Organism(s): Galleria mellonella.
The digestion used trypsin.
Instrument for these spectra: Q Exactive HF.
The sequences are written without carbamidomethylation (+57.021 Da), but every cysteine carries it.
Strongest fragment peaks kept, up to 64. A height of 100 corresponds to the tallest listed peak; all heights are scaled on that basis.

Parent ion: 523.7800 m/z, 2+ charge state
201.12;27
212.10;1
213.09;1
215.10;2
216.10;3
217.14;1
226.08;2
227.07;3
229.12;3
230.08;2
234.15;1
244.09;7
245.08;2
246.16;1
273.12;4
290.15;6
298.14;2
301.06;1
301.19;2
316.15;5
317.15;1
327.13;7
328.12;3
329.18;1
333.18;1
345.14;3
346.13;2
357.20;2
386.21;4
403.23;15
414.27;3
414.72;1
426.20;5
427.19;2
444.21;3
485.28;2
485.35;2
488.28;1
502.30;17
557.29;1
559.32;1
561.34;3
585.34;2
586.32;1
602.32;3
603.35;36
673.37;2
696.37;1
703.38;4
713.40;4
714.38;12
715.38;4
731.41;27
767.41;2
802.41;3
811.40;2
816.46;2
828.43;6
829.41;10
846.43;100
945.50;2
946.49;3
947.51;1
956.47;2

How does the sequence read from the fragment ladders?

The precursor ion (m/z 523.7800, charge 2+) has a neutral mass of 1045.545 Da.

y fragments, read from the C-terminus, starting with one water and one proton (19.018):
y2 290.15: +271.13 = a gap that could be D + R
y3 403.23: +113.08 = L/I
y4 502.30: +99.07 = V
y5 603.35: +101.05 = T
y6 731.41: +128.06 = Q
y7 846.43: +115.02 = D
y8 945.50: +99.07 = V
How far from the last y ion to MH+? 101.05 = T

The b series is read from the N-terminus and starts from a proton (1.007):
b2 201.12: +200.11 = a gap that could be L/I + S, or T + V
b3 316.15: +115.03 = D
b4 444.21: +128.06 = Q

Sequence with mass gaps: TVDQTVL[271.13]. Any L could be I.

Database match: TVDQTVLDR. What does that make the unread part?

- DR: calculated 271.128, observed 271.13
The peptide's calculated mass is 1045.540 Da.

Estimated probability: 0.99
Peak labels:
846.43,y7
603.35,y5
201.12,b2
731.41,y6
502.30,y4
403.23,y3
714.38,y6-NH3
829.41,y7-NH3
244.09,DQ internal
327.13,DQT-H2O internal
828.43,y7-H2O
290.15,y2
316.15,b3
426.20,b4-H2O
386.21,y3-NH3
713.40,y6-H2O
273.12,y2-NH3
345.14,DQT internal
229.12,LD internal
444.21,b4
216.10,DQ-CO internal
585.34,y5-H2O
215.10,VD internal
357.20,y6-H2O++
945.50,y8
485.28,y4-NH3
298.14,b3-H2O
414.72,y7-H2O++
329.18,QTV internal
586.32,y5-NH3